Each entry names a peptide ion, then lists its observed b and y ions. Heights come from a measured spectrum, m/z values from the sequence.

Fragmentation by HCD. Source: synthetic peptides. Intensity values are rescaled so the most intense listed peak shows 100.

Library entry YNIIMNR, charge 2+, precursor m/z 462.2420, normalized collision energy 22
```
175.119:2.1 y1+
267.147:0.8 y4++
278.114:98.2 b2+
289.162:8.0 y2+
323.689:5.5 y5++
380.710:2.0 y6++
391.198:28.8 b3+
420.202:73.0 y3+
504.282:5.1 b4+
533.286:100.0 y4+
635.322:0.4 b5+
646.370:92.5 y5+
760.413:25.0 y6+
```

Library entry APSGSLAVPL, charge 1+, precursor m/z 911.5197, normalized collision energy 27
```
169.097:0.7 b2+
229.155:5.4 y2+
256.129:0.7 b3+
313.151:1.6 b4+
328.223:1.5 y3+
400.183:3.3 b5+
513.267:25.0 b6+
584.304:55.0 b7+
683.372:100.0 b8+
780.425:1.4 b9+
840.483:0.3 y9+
```

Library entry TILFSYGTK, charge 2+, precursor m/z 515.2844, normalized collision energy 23
```
147.113:2.1 y1+
215.139:47.6 b2+
248.160:0.5 y2+
305.182:1.5 y3+
328.223:13.9 b3+
408.219:11.9 y7++
464.761:2.3 y8++
468.245:3.3 y4+
475.292:2.5 b4+
555.277:18.0 y5+
562.324:1.0 b5+
702.346:36.7 y6+
815.430:100.0 y7+
928.514:1.4 y8+
```

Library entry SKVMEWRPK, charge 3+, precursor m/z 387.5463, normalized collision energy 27
```
147.113:60.5 y1+
216.134:37.6 b2+
244.166:15.8 y2+
293.677:26.1 y4++
315.203:20.2 b3+
358.198:10.7 y5++
400.267:20.4 y3+
423.718:55.1 y6++
446.243:9.0 b4+
459.237:9.4 b7++
473.252:87.5 y7++
507.763:7.3 b8++
537.300:12.6 y8++
575.286:9.0 b5+
586.346:71.5 y4+
715.389:100.0 y5+
846.429:43.2 y6+
945.497:6.6 y7+
```